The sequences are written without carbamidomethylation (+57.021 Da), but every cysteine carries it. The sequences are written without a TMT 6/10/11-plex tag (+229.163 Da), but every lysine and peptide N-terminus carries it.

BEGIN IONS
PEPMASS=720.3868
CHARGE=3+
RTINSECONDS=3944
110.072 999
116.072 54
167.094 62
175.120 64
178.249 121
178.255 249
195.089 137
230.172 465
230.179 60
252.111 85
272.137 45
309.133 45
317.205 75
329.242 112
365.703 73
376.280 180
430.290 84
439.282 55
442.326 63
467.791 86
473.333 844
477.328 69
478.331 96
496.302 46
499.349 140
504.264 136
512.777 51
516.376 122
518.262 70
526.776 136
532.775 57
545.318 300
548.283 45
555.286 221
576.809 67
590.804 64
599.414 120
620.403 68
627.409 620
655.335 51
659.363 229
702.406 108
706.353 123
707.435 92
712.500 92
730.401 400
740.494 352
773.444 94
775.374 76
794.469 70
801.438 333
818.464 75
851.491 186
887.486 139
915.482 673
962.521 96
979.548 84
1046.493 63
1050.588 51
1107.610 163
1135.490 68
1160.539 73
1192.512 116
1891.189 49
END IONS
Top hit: SIDNAANHGAQGSSFPK
Match confidence: confident
Could also be: none
Formula: C87[13C]8H149N25[15N]2O30 | Calculated monoisotopic mass: 2158.1173 Da | Bond coverage: 16 of 16 | Protein: PAS modulated sigma54 specific transcriptional regulator, Fis family (Dhaf_1727, B8FPV9) | Organism: Desulfitobacterium hafniense | Specificity: one end was not made by the enzyme | Order not shown by the fragments: none
Fragment matches: 110.072 imm H; 167.094 int HG-CO; 195.089 int HG; 230.172 whole tag; 252.111 int NH; 309.133 int NHG; 317.205 b1; 376.280 y1; 430.290 b2; 473.333 y2; 518.262 b8-NH3²⁺; 526.776 b8²⁺; 545.318 b3; 555.286 b9²⁺; 590.804 b10²⁺; 620.403 y3; 659.363 b4; 702.406 a5; 707.435 y4; 730.401 b5; 773.444 a6; 794.469 y5; 801.438 b6; 851.491 y6; 887.486 a7; 915.482 b7; 962.521 y7-NH3; 979.548 y7; 1050.588 y8; 1107.610 y9

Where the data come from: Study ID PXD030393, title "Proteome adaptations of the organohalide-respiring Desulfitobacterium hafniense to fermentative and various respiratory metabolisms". Source species: Desulfitobacterium hafniense DCB-2. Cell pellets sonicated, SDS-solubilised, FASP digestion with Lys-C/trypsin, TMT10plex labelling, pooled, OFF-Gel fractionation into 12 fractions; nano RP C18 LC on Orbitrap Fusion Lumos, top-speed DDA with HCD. Digestion: trypsin. Instrument: Orbitrap Fusion Lumos; fragmentation: HCD.